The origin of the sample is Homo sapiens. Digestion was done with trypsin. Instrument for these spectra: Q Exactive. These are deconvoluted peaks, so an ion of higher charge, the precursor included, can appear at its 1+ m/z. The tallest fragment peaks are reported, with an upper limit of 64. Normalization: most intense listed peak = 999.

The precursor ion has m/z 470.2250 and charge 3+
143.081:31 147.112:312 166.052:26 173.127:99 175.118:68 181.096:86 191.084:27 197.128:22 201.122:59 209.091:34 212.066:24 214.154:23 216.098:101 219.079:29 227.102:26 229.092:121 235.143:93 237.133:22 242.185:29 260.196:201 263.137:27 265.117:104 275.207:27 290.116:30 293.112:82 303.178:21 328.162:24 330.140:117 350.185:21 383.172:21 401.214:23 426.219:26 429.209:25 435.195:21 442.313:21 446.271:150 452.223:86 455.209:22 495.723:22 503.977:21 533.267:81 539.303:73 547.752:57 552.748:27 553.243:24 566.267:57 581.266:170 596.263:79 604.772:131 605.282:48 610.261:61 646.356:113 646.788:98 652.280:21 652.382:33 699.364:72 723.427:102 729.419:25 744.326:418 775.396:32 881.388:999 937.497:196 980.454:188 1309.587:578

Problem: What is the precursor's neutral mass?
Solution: 1407.653 Da [(m/z − 1.00728) × 3].

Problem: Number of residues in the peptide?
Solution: The peptide is 11 residues long.

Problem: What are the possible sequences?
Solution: {"VTNNVHYENYR": 0.99}

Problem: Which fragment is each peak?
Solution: 173.127 [a2], 175.118 [y1], 201.122 [b2], 216.098 [TN internal], 229.092 [NN internal], 237.133 [VH internal], 265.117 [YE-CO internal], 293.112 [YE internal], 328.162 [NNV internal], 330.140 [TNN internal], 401.214 [a4], 429.209 [b4], 435.195 [y3-NH3], 452.223 [y3], 547.752 [y8++], 581.266 [y4], 596.263 [y9-NH3++], 604.772 [y9++], 646.788 [y10-NH3++], 744.326 [y5], 881.388 [y6], 980.454 [y7], 1309.587 [y10]

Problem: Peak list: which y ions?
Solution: y1, y3, y4, y5, y6, y7, y8, y9 and y10.

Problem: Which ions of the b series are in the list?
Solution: b2 and b4.

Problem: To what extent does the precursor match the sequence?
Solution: m/z (calc) = 470.2250; error = 0.0 ppm.

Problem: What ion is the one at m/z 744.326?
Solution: m/z 744.326 corresponds to y5, i.e. the last 5 residues (YENYR), charge 1+.